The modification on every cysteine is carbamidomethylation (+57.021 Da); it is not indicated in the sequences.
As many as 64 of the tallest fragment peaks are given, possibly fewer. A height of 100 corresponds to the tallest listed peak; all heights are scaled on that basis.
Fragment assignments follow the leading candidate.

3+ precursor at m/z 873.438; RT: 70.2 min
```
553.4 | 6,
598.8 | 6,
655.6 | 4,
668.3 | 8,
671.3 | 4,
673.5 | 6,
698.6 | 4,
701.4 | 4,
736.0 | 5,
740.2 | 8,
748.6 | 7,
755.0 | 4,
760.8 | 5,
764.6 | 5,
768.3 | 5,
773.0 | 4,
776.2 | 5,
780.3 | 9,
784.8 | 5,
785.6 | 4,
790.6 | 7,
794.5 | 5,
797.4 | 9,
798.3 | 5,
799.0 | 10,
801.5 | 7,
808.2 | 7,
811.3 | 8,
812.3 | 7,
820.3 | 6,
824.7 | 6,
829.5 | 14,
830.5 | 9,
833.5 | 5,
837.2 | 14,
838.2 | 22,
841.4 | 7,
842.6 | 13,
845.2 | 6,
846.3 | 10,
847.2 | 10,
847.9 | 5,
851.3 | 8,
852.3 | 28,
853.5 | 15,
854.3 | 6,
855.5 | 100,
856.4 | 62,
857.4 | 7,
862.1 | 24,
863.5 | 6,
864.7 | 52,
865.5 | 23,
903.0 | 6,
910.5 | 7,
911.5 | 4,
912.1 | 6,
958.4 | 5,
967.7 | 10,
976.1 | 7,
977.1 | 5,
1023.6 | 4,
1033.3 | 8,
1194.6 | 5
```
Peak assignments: 553.4 is y5, 668.3 is y6 +D, 797.4 is y7 +E, 910.5 is y8 +L, 1023.6 is y9 +I, 780.3 is y7-NH3, 798.3 is y7 M+1
Rank 1: QIIDSRGNPTVEADVILEDGTYGR - fairly confident
Chemical formula: C111H180N32O41
Calculated monoisotopic mass: 2617.2984 Da
Share of listed intensity explained: 7%
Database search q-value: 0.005
Source protein: Enolase (eno, O51312)
Protein's organism: Borreliella burgdorferi

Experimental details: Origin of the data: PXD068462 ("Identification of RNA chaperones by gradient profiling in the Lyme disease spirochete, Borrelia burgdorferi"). Organism of origin: Borreliella burgdorferi. Recorded for this sample: run type: fraction series; strain: B31-5A4; material: cell lysate; medium: BSK-II medium; extract: glycerol gradient 10-40% fraction; fraction: fraction 4. Protein digestion was performed with trypsin. Fragmentation by CID; spectra measured on LTQ Orbitrap Velos. Fragment m/z values are accurate only to about 0.5.